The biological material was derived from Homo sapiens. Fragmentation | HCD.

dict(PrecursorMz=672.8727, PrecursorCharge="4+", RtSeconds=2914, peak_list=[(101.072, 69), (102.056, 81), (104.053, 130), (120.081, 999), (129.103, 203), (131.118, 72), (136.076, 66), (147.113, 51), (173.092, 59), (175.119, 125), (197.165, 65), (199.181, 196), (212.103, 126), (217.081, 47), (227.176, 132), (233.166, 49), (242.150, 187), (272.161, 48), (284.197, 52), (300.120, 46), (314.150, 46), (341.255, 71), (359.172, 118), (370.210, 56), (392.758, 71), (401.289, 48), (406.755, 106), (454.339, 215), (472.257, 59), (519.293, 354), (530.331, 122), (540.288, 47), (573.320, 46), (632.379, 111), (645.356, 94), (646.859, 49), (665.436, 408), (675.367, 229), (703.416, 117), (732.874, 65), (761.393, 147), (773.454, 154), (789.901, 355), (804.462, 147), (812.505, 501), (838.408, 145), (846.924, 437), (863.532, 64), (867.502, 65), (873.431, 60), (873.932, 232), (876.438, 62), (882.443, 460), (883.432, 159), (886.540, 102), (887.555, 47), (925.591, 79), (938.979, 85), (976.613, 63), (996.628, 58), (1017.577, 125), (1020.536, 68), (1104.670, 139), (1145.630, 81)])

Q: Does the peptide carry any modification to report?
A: No, there is none to report.

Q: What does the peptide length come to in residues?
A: Residues: 24.

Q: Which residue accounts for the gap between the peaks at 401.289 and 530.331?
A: A difference of 129.042 is observed; it matches glutamate (E), residue mass 129.043.

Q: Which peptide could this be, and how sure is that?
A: KVILPNFLANGGDGFQMIKDELLR
Est. probability: 99%
Could also be: nothing close

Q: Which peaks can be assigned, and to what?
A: immonium Q at 101.07, immonium E at 102.06, immonium M at 104.05, immonium F at 120.08, y1 at 175.12, int. IL-CO at 199.18, int. PN at 212.10, int. IL at 227.18, b3 at 341.26, int. PNF at 359.17, y3 at 401.29, b7++ at 406.76, b4 at 454.34, int. LPNF at 472.26, y4 at 530.33, y9++ at 573.32, y5 at 645.36, y10++ at 646.86, b6 at 665.44, y11++ at 675.37, y12++ at 732.87, y13++ at 761.39, y6 at 773.45, y14++ at 789.90, b7 at 812.51, y15-NH3++ at 838.41, y15++ at 846.92, y16-H2O++ at 873.43, y16-NH3++ at 873.93, y16++ at 882.44, y7 at 886.54, b8 at 925.59, y17++ at 938.98, b9 at 996.63, y8 at 1017.58, y9 at 1145.63

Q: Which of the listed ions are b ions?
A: b3, b4, b6, b7, b8 and b9.

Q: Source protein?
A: 5'-nucleotidase (NT5E, P21589), residues 494 to 517.

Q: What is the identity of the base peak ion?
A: The peak at m/z 120.081 is the ion immonium F, which here means the immonium ion of phenylalanine.